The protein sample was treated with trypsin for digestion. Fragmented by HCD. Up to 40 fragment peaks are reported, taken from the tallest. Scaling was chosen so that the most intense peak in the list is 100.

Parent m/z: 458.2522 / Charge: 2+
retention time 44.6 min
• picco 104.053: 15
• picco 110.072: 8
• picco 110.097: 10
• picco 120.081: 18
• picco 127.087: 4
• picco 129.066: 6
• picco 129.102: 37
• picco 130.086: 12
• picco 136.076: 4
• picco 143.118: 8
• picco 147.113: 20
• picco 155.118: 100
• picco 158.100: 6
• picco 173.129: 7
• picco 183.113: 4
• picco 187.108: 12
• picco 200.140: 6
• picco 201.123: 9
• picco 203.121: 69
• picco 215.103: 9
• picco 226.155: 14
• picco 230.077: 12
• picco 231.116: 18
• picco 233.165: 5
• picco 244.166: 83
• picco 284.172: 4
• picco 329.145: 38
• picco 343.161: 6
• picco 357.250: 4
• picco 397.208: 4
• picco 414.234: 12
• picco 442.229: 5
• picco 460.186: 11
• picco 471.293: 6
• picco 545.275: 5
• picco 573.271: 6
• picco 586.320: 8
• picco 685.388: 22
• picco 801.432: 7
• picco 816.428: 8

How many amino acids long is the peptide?
8 residues in total.

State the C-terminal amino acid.
K, that is, lysine.

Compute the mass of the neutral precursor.
914.490 Da = 2 × (m/z − 1.00728).

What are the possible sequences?
VMVDNIPK 99%

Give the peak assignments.
104.053 = imm M, 129.102 = y1-H2O, 130.086 = y1-NH3, 147.113 = y1, 187.108 = internal VD-CO, 203.121 = a2, 215.103 = internal VD, 226.155 = y2-H2O, 230.077 = internal DN, 231.116 = b2, 244.166 = y2, 329.145 = internal VDN, 343.161 = internal DNI, 357.250 = y3, 442.229 = internal VDNI, 460.186 = internal MVDN, 471.293 = y4, 586.320 = y5, 685.388 = y6, 816.428 = y7

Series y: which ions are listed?
y1, y2, y3, y4, y5, y6 and y7.

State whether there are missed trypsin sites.
Missed sites: 0.